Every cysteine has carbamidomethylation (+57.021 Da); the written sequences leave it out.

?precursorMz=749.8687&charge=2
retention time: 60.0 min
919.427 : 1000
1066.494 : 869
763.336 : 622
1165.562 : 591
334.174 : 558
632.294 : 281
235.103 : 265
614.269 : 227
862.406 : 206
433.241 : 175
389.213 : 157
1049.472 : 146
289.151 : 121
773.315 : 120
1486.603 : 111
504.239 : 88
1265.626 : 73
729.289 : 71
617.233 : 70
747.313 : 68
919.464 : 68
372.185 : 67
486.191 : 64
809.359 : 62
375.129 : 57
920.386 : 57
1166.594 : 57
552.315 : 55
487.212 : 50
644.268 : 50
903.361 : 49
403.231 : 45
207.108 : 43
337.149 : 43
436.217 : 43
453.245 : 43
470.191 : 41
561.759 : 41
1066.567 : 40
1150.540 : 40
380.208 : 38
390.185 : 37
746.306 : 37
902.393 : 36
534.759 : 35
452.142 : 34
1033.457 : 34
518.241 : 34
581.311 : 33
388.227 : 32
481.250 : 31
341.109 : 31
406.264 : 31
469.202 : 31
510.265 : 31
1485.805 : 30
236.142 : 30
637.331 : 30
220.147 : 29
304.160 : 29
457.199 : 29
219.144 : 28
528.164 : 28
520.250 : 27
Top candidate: AYVVFGVMQDNQK
Estimated probability: 99%
Chemical formula: C67H103N17O20S
Theoretical neutral mass: 1497.7286 Da
Precursor error: -3.8 ppm
Share of listed intensity explained: 70%
Cleavages seen: 9 of 12
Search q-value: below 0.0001
Observed mass: 1497.723 Da
Identified fragments: [(235.103, "b(2)"), (334.174, "b(3)"), (372.185, "y(3)-NH3"), (375.129, "internal MQD"), (389.213, "y(3)"), (403.231, "internal VVFG"), (433.241, "b(4)"), (486.191, "internal QDNQ"), (487.212, "y(4)-NH3"), (504.239, "y(4)"), (632.294, "y(5)"), (637.331, "b(6)"), (746.306, "y(6)-NH3"), (763.336, "y(6)"), (862.406, "y(7)"), (902.393, "y(8)-NH3"), (919.427, "y(8)"), (1049.472, "y(9)-NH3"), (1066.494, "y(9)"), (1165.562, "y(10)")]

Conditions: Digestion protease: trypsin. Tandem mass spectra were obtained on timsTOF Pro.